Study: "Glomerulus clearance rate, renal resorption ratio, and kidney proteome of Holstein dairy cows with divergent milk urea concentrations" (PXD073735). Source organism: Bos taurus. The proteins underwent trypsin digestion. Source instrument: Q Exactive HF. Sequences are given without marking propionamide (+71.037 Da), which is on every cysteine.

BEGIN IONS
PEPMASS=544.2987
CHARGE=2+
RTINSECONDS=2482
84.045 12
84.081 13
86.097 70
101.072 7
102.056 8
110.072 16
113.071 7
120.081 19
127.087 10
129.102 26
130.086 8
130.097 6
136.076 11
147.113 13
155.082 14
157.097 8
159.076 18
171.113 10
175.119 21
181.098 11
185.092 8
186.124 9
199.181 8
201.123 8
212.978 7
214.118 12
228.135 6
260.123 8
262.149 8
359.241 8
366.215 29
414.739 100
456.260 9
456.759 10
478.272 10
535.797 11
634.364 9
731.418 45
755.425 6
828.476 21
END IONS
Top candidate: TGTPPGVGVFR
Estimated probability: 99%
Modified residues: none; Molecular formula: C49H78N14O14; Neutral mass: 1086.583 Da; Specificity: one end was not made by the enzyme; Order not shown by the fragments: T1-G2, G6-V7, G8-F10
Matched peaks: 120.081 (immonium F) | 127.087 (int PG-CO) | 129.102 (int GV-CO) | 155.082 (int PG) | 157.097 (int GV) | 159.076 (b2+) | 175.119 (y1+) | 214.118 (int GVG) | 260.123 (b3+) | 366.215 (y7++) | 414.739 (y8++) | 456.260 (y9-H2O++) | 456.759 (y9-H2O++ iso1) | 478.272 (y4+) | 634.364 (y6+) | 731.418 (y7+) | 828.476 (y8+)